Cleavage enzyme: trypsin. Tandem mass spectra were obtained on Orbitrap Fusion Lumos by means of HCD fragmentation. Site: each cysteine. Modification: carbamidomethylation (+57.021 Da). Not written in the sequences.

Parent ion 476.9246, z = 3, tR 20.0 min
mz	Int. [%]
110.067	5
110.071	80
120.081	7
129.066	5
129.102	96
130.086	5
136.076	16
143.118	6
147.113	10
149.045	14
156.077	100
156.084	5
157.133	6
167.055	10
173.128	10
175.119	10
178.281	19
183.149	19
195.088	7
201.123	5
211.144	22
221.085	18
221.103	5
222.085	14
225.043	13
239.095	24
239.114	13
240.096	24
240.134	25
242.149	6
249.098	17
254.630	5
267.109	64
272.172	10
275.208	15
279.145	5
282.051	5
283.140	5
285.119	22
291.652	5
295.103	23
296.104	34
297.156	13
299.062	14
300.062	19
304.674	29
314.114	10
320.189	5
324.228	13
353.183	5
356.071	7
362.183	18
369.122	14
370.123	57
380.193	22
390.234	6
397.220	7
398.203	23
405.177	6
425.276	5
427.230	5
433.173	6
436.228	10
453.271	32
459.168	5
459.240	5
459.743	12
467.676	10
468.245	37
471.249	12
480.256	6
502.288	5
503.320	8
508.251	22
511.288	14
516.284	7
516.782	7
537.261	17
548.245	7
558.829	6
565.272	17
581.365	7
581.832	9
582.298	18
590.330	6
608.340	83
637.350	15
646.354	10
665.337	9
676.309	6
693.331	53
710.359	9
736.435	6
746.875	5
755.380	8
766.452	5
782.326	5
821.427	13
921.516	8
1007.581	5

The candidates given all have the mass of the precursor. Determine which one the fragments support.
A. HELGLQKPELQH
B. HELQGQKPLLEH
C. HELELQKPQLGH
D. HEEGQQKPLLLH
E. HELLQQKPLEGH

Answer: B
Matched b and y ions: 8 for A, 21 for B, 6 for C, 5 for D and 6 for E.

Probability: 0.99
Fragment annotation: 156.077 = y1 | 285.119 = y2 | 398.203 = y3 | 511.288 = y4 | 608.340 = y5 | 304.674 = y5++ | 736.435 = y6 | 921.516 = y8 | 581.832 = y10++ | 646.354 = y11++ | 267.109 = b2 | 380.193 = b3 | 508.251 = b4 | 254.630 = b4++ | 565.272 = b5 | 283.140 = b5++ | 693.331 = b6 | 821.427 = b7 | 459.743 = b8++ | 516.284 = b9++ | 637.350 = b11++ | 590.330 = y5-H2O | 516.782 = y9-NH3++ | 249.098 = b2-H2O | 362.183 = b3-H2O | 548.245 = b5-NH3 | 676.309 = b6-NH3 | 239.114 = a2 | 480.256 = a4 | 665.337 = a6 | 471.249 = precursor-NH3+++ | 183.149 = int. PL-CO | 211.144 = int. PL | 242.149 = int. LQ | 324.228 = int. PLL | 427.230 = int. LQGQ | 453.271 = int. PLLE | 110.071 = Imm-H